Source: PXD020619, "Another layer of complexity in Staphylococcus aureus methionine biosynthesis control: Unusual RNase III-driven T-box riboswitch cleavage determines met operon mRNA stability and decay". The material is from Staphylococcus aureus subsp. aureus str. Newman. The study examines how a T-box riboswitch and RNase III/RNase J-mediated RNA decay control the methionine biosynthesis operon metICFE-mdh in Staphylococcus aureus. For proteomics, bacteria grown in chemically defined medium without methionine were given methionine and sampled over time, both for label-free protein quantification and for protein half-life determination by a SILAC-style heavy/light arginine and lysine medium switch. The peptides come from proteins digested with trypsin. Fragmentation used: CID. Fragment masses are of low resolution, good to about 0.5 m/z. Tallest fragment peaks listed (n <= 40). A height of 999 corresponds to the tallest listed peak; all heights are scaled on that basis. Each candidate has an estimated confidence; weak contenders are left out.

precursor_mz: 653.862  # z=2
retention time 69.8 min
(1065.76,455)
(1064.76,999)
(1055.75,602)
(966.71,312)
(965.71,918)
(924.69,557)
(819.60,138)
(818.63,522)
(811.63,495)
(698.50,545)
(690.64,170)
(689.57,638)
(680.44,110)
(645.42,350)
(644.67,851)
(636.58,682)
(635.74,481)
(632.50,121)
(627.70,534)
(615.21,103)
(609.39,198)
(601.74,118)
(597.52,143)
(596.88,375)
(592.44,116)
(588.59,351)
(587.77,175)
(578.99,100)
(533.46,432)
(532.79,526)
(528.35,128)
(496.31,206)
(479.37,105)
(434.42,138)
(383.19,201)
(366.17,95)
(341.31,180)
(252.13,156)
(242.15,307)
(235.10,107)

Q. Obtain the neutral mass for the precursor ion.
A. The m/z less the proton mass (1.00728), all multiplied by 2, is 1305.709 Da.

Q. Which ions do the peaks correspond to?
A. 528.35 is y4 | 698.50 is y6 +AV | 811.63 is y7 +I | 924.69 is y8 +L | 1055.75 is y9 +M | 596.88 is y10²⁺ +H | 252.13 is b2 +NH | 383.19 is b3 +M | 496.31 is b4 +L | 609.39 is b5 +I | 680.44 is b6 +A | 235.10 is b2-NH3 | 366.17 is b3-NH3 | 479.37 is b4-NH3 | 592.44 is b5-NH3 | 644.67 is prec-H2O²⁺

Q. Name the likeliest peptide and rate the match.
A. NHMLIAVTELR[Label:13C(6)15N(4)] (0.99)

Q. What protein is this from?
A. Probable glycine dehydrogenase (decarboxylating) subunit 1 (gcvPA, P64217), residues 421 to 431.

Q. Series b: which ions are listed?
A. b2, b3, b4, b5 and b6.

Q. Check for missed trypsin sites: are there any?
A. Zero missed sites.

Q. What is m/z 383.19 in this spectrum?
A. Identity of m/z 383.19: b3 - the first 3 residues (NHM), charge 1+.